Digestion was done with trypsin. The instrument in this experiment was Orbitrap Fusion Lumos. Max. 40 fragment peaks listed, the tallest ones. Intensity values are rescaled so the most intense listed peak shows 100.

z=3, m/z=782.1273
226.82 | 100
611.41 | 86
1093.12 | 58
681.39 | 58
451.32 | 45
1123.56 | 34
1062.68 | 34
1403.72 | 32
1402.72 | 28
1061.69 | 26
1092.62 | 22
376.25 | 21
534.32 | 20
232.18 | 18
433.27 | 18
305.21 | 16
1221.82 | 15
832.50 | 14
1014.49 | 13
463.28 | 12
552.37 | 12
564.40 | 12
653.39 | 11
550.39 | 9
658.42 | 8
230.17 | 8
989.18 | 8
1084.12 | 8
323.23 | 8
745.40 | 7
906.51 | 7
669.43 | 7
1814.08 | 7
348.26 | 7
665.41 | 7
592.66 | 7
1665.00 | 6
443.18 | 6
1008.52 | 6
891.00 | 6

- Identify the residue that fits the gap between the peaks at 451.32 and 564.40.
  The peaks are 113.08 apart, matching leucine or isoleucine (L/I) with residue mass 113.08.

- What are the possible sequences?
  (tmtpro)-ASAFPTEDPQK(tmtpro)LK(tmtpro), 99%

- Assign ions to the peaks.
  611.41  y5(2+)
681.39  b4
451.32  y1
1123.56  b8
376.25  b1
534.32  b3
305.21  intact tag
1221.82  y5
832.50  y9(2+)
463.28  b2
564.40  y2
653.39  a4
658.42  PQK(tmtpro) internal
348.26  a1
443.18  PTED internal

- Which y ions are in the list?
  y1, y2, y5 and y9.

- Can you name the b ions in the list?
  b1, b2, b3, b4 and b8.